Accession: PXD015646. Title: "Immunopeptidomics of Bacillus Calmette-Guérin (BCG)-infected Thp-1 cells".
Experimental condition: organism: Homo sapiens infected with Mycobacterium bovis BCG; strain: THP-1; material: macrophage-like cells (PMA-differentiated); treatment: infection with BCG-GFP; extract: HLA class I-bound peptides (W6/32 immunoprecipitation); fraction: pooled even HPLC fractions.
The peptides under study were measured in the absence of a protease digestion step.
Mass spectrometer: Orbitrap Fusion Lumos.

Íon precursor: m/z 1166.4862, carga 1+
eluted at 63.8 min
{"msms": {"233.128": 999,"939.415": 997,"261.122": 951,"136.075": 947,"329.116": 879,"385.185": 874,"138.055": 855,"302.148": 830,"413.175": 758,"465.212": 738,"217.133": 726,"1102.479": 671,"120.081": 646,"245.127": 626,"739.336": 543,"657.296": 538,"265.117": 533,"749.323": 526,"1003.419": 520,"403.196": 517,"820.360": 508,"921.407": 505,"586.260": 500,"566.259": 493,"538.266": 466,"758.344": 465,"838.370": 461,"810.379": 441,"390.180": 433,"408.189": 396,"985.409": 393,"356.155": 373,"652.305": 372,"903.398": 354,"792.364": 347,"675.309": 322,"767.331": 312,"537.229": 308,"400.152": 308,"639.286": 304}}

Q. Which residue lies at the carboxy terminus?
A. Tyrosine (Y)

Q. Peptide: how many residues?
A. It has 11 residues.

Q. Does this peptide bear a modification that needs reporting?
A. Yes. The peptide carries the following: oxidation on M10.

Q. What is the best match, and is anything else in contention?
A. YPFGTGGSAM(ox)Y
Conf.: 0.99

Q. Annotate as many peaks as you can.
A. 120.081 = imm(F), 136.075 = imm(Y), 233.128 = a(2), 261.122 = b(2), 265.117 = y(2)-CH4SO, 302.148 = int(PFG), 329.116 = y(2), 400.152 = y(3), 403.196 = int(PFGT), 408.189 = b(3), 465.212 = b(4), 537.229 = y(6)-CH4SO, 538.266 = a(5), 566.259 = b(5), 739.336 = a(8), 749.323 = b(8)-H2O, 767.331 = b(8), 810.379 = a(9), 820.360 = b(9)-H2O, 838.370 = b(9), 921.407 = b(10)-CH4SO, 939.415 = y(10)-CH4SO, 985.409 = b(10), 1003.419 = y(10), 1102.479 = parent-CH4SO

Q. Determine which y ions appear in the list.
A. y2, y3 and y10.